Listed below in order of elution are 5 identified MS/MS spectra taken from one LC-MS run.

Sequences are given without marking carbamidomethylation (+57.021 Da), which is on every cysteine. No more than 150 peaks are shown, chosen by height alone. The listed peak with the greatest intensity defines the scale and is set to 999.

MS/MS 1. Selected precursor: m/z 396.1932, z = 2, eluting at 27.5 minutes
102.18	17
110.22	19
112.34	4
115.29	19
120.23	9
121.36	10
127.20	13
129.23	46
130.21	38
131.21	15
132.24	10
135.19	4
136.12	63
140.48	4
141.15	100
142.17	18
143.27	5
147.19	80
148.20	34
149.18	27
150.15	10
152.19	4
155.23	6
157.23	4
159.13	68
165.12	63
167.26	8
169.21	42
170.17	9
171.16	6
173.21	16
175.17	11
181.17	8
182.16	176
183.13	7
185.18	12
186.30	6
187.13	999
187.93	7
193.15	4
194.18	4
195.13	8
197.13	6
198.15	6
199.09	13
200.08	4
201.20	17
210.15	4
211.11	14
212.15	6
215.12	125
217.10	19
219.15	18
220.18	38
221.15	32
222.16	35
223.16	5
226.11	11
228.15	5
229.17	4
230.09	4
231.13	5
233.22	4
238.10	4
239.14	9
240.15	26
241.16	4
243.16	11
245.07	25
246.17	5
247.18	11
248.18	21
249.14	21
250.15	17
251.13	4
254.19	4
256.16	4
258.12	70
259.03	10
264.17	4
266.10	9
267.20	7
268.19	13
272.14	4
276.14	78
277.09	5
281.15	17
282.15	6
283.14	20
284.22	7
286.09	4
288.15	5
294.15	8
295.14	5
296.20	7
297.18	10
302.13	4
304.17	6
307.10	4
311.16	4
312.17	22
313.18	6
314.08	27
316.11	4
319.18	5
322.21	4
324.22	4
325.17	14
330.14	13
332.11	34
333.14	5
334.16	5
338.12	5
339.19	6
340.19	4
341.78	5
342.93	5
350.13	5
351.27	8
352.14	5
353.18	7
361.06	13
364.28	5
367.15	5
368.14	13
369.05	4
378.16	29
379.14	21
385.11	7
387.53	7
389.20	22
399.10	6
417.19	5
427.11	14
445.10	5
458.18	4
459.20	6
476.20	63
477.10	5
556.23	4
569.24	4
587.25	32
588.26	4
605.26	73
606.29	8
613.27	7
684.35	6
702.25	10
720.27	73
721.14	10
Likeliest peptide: ADESIEK (confidence 99%)
Molecular formula: C32H54N8O15
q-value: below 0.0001
Precursor neutral mass: 790.372 Da
Matched peaks:
187.13,b2+
147.19,y1+
276.14,y2+
720.27,y6+
605.26,y5+
258.12,y2-H2O+
159.13,a2+
476.20,y4+
587.25,y5-H2O+
389.20,y3+
721.14,y6+ 13C
606.29,y5+ 13C
477.10,y4+ 13C
588.26,y5-H2O+ 13C

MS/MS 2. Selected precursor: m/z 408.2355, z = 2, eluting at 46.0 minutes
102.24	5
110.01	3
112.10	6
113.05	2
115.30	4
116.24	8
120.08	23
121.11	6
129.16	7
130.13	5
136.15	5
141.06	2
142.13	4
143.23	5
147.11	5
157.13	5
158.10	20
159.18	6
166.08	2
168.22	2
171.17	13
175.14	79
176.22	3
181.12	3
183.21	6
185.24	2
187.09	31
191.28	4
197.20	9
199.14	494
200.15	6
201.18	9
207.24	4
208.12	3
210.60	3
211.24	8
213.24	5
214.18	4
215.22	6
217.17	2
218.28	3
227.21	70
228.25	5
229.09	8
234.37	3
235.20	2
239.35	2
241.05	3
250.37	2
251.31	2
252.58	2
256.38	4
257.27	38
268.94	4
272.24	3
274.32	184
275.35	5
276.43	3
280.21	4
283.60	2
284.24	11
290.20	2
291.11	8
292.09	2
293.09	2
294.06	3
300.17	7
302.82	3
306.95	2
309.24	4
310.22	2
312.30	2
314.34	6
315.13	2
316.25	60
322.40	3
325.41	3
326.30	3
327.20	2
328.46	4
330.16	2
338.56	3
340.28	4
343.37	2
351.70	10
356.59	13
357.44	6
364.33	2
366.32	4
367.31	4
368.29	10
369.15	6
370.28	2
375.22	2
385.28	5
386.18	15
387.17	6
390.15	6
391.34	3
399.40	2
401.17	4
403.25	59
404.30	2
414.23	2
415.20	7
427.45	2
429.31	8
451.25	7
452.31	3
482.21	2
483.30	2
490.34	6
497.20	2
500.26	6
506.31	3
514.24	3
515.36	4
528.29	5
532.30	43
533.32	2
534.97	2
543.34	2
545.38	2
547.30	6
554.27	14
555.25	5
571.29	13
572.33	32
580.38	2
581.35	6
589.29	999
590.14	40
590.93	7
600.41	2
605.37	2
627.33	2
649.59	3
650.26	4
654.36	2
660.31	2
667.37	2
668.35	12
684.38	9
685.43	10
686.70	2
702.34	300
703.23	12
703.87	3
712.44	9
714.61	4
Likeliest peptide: LLGEEVR (confidence 99%)
Molecular formula: C35H62N10O12
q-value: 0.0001
Precursor neutral mass: 814.456 Da
Matched peaks:
589.29,y5+
199.14,a2+
702.34,y6+
274.32,y2+
175.14,y1+
227.21,b2+
403.25,y3+
532.30,y4+
590.14,y5+ 13C
257.27,y2-NH3+
572.33,y5-NH3+
158.10,y1-NH3+
703.23,y6+ 13C
533.32,y4+ 13C
404.30,y3+ 13C

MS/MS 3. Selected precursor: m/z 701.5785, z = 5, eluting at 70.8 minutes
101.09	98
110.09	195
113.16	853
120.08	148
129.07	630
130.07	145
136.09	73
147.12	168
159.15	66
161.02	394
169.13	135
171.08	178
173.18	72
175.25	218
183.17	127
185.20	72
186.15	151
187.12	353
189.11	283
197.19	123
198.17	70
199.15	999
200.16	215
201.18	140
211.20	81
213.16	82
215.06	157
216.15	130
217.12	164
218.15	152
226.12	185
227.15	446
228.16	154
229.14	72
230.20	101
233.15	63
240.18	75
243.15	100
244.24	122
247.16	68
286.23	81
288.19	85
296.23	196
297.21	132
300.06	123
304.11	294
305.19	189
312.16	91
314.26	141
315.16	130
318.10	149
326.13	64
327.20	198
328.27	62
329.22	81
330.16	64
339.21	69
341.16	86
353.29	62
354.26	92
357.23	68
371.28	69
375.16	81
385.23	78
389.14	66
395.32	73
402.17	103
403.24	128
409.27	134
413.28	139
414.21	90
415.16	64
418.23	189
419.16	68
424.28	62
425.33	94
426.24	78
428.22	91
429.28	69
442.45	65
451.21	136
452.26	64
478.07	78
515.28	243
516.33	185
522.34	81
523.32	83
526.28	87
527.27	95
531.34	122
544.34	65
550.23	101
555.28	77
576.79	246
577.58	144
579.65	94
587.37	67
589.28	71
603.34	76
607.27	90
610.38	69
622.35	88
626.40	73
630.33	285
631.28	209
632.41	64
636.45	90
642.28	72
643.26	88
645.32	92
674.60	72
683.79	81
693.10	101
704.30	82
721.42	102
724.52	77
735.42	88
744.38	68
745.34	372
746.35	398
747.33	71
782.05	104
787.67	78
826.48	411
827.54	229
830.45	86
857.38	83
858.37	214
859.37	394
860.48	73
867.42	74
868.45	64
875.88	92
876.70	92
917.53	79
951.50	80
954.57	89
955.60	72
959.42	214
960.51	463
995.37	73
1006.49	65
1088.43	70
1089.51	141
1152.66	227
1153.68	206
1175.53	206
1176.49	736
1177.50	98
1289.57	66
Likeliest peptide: GMDVADKISQVPTHDVGPYQNVPTKPVVILSAK (confidence 99%)
Molecular formula: C156H255N41O48S
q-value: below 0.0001
Precursor neutral mass: 3502.856 Da
Matched peaks:
1176.49,b22++
129.07,y1-H2O+
826.48,y8+
161.02,a2+
304.11,b3+
630.33,y6+
189.11,b2+
827.54,y8+ 13C
1152.66,y11+
1153.68,y11+ 13C
110.09,immonium H
418.23,y4+
147.12,y1+
218.15,y2+
531.34,y5+
875.88,b17++
954.57,y9+
830.45,b8+
523.32,b10++
375.16,a4+
917.53,b9+
136.09,immonium Y
626.40,y12++
589.28,b6+
419.16,y4+ 13C

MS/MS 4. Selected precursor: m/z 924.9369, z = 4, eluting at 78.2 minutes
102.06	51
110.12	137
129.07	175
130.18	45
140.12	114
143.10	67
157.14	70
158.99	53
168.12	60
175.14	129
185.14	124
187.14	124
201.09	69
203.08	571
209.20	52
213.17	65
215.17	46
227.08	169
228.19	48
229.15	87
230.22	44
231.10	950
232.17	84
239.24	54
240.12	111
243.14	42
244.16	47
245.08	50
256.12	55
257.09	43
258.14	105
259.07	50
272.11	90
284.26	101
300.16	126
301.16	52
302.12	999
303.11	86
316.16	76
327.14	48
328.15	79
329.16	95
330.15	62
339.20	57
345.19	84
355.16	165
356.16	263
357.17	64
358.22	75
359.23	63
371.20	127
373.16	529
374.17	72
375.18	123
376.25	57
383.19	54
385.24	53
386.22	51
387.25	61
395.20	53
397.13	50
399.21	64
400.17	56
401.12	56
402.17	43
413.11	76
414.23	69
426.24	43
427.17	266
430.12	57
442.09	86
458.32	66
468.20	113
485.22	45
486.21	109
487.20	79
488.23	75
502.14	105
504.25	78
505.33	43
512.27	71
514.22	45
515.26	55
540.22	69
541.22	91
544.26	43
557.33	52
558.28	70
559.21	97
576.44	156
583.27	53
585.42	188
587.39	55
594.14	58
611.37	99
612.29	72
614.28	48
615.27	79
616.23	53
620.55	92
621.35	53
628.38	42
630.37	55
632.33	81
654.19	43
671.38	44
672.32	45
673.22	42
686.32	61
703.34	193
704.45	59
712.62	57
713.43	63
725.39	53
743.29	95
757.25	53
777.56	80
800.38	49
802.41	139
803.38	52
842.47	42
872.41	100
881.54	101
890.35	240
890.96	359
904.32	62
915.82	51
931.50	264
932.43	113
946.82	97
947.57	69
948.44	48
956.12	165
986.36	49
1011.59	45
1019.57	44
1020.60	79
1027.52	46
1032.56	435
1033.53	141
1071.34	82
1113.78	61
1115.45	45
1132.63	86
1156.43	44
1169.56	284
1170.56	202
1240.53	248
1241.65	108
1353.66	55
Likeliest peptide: TEAAIDAADEKIENGEEMPEEAIAHTEVAQESIR (confidence 99%)
Molecular formula: C153H246N42O62S
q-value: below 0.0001
Protein match: Uncharacterized protein (SPN3US_0053, G5DEE6)
Precursor neutral mass: 3695.718 Da
Matched peaks:
302.12,b3+
231.10,b2+
203.08,a2+
373.16,b4+
1032.56,y9+
1169.56,y10+
931.50,y8+
1240.53,y11+
703.34,y6+
585.42,y10++
355.16,b4-H2O+
956.12,y17++
1033.53,y9+ 13C
802.41,y7+
110.12,immonium H
175.14,y1+
375.18,y3+
468.20,b5-H2O+
932.43,y8+ 13C
486.21,b5+
1241.65,y11+ 13C
743.29,b8+
1132.63,y31+++
345.19,a4+
1071.34,y29+++
632.33,y5+
777.56,y14++
1020.60,y18++
504.25,y4+
358.22,y3-NH3+
374.17,b4+ 13C
157.14,y1-H2O+
686.32,y6-NH3+
704.45,y6+ 13C
1353.66,y12+
583.27,b6-H2O+
803.38,y7+ 13C
614.28,y5-H2O+
1115.45,b11+
672.32,b7+

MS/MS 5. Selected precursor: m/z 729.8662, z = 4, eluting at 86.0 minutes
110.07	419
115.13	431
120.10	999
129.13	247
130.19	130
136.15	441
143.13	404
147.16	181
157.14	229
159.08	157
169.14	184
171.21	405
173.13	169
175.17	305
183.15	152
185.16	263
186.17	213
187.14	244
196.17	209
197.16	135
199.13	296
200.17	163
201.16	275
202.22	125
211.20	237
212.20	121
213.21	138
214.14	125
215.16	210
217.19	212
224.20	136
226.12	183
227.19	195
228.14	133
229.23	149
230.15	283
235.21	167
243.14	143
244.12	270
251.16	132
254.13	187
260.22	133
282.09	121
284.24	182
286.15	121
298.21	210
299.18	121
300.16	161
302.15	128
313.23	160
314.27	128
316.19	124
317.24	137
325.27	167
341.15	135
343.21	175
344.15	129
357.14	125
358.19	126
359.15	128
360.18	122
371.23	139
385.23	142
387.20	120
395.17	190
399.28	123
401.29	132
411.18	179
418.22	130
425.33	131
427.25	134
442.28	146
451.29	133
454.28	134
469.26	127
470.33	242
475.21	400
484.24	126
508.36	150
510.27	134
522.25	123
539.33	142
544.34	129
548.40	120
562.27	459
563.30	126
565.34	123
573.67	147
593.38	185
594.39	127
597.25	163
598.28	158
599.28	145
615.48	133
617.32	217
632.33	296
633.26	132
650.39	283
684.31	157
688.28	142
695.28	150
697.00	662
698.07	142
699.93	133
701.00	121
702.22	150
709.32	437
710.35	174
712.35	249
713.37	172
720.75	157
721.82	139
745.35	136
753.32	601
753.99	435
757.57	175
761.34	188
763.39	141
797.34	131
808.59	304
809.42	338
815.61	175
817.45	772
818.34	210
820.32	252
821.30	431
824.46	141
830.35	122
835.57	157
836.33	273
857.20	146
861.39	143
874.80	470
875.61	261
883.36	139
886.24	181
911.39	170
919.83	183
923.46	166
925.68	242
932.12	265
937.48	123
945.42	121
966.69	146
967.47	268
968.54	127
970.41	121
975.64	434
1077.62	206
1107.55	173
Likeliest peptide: AASLLHGLGFSNDQLERPVSDFSGGWR (confidence 99%)
Molecular formula: C129H194N38O40
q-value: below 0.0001
Precursor neutral mass: 2915.436 Da
Matched peaks:
120.10,immonium F
817.45,y14++
697.00,y12++
753.32,y13++
874.80,y15++
562.27,y5+
709.32,y6+
975.64,y17++
821.30,y22+++
115.13,a2+
110.07,immonium H
143.13,b2+
475.21,y4+
175.17,y1+
632.33,b7-H2O+ or y11++
650.39,b7+
230.15,b3+
967.47,b10+
932.12,y16++
157.14,y1-H2O+
1077.62,y19++
593.38,b6+
343.21,b4+ or y2-H2O+
710.35,y6+ 13C
1107.55,y10+
911.39,y8+
159.08,immonium W
824.46,y7+
763.39,b8+ or b15++
418.22,y3+
968.54,b10+ 13C
563.30,y5+ 13C

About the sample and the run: The analysed material came from Salmonella phage SPN3US. Sample conditions: material: cells; medium: M9CA medium with glucose. Cleaved with trypsin. Spectrometer: Orbitrap Fusion Lumos. Low-resolution MS/MS; allow 0.5 m/z on fragment masses.